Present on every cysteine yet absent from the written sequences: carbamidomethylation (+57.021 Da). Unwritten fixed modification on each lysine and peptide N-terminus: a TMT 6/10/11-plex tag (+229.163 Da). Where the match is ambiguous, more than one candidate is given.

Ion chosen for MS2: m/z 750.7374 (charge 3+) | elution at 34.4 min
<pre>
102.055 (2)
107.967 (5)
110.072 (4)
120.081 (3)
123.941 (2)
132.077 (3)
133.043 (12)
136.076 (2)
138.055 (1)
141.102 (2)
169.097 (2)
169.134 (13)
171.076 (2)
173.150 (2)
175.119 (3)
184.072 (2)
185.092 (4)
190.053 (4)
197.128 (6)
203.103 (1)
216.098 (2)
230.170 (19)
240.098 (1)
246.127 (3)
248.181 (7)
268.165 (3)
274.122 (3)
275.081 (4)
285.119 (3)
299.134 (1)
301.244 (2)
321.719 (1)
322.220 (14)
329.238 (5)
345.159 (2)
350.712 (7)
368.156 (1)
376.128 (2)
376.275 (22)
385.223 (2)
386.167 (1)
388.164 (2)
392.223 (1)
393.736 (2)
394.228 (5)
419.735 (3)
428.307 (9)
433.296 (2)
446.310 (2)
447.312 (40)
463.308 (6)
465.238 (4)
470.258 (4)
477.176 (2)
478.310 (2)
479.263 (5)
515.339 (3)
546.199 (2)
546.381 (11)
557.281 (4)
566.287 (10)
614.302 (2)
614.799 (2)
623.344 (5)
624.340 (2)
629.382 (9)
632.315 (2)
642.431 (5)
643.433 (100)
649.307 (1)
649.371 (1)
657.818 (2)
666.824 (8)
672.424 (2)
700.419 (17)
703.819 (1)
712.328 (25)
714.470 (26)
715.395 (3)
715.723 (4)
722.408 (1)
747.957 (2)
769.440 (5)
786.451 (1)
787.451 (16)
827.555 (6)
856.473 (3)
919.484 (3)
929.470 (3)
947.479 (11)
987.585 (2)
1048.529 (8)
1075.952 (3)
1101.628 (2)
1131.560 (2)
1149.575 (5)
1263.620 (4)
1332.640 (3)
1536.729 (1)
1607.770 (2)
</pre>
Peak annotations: [(376.275, "y1 +K"), (447.312, "y2 +A"), (546.381, "y3 +V"), (643.433, "y4 +P"), (322.220, "y4^2+"), (714.470, "y5 +A"), (827.555, "y6 +L"), (987.585, "y7 +C"), (1101.628, "y8 +N"), (329.238, "b1 +V"), (428.307, "b2 +V"), (515.339, "b3 +S"), (629.382, "b4 +N"), (700.419, "b5 +A"), (787.451, "b6 +S"), (947.479, "b7 +C"), (1048.529, "b8 +T"), (1149.575, "b9 +T"), (1263.620, "b10 +N"), (1536.729, "b12 +CL"), (1607.770, "b13 +A"), (769.440, "b6-H2O"), (929.470, "b7-H2O"), (1131.560, "b9-H2O"), (301.244, "a1"), (672.424, "a5"), (919.484, "a7"), (141.102, "int AP-CO"), (169.097, "int AP"), (169.134, "int PV-CO"), (185.092, "int TT-H2O"), (197.128, "int PV"), (203.103, "int TT"), (216.098, "int TN"), (246.127, "int CL-CO"), (268.165, "int APV"), (274.122, "int CL"), (275.081, "int NC"), (345.159, "int CLA"), (376.128, "int TNC"), (388.164, "int NCL"), (477.176, "int CTTN"), (133.043, "imm. C(cam)"), (230.170, "intact tag")]
Candidates:
  VVSNASCTTNCLAPVAK (confidence 99%)
Molecular formula: C89[13C]8H166N24[15N]2O30S2; Mass error: -0.4 ppm; Share of listed intensity explained: 69%; Cleavages seen: 16 of 16; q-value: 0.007; Neutral mass: 2249.190 Da; Termini: one end was not made by the enzyme

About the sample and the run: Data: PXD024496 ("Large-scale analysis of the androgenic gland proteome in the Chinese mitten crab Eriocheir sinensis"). This sample is of Eriocheir sinensis origin. Sample conditions: material: androgenic gland. The proteins were cleaved with trypsin. The instrument in this experiment was Q Exactive HF; ions were fragmented by HCD.